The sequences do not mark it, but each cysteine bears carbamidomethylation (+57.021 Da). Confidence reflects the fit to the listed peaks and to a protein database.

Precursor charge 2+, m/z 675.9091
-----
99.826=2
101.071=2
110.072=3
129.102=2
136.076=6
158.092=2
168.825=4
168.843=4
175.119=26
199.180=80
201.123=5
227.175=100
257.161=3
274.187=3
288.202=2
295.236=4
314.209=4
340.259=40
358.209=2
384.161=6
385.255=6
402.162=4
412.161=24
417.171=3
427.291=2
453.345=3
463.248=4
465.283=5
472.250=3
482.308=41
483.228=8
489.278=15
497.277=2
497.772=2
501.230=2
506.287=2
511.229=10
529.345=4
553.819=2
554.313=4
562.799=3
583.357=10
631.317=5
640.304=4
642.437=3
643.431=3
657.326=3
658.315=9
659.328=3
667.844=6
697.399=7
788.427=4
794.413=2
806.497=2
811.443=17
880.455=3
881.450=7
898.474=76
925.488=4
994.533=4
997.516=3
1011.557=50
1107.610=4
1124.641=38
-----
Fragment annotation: 175.119 -> y1, 288.202 -> y2, 385.255 -> y3, 482.308 -> y4, 583.357 -> y5, 697.399 -> y6, 811.443 -> y7, 898.474 -> y8, 1011.557 -> y9, 506.287 -> y9^2, 1124.641 -> y10, 227.175 -> b2, 340.259 -> b3, 453.345 -> b4, 158.092 -> y1-17, 465.283 -> y4-17, 794.413 -> y7-17, 880.455 -> y8-18, 881.450 -> y8-17, 994.533 -> y9-17, 497.277 -> y9-18^2, 497.772 -> y9-17^2, 1107.610 -> y10-17, 553.819 -> y10-18^2, 554.313 -> y10-17^2, 199.180 -> a2, 201.123 -> IS internal, 314.209 -> IIS internal, 417.171 -> SNNT internal, 427.291 -> IIIS internal
Sequence: LIIISNNTPPLR
Posterior probability: 0.99
PTMs: none; Elemental formula: C61H107N17O17; Calculated mass: 1349.8031 Da; Share of listed intensity explained: 76%; Protein match: Large ribosomal subunit protein eL30 (PSYICH_LOCUS120, A0A9P0G3Q3); Position in protein: 45-56; Taxon: Psylliodes chrysocephalus; Neutral mass: 1349.804 Da; Order not shown by the fragments: none

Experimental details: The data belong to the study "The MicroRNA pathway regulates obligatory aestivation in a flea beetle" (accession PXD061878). Sample from Psylliodes chrysocephalus. Conditions of this sample: material: whole body, adult females (pool of 4). Proteins were subjected to digestion with trypsin. Spectra were acquired by HCD fragmentation; the instrument was Q Exactive.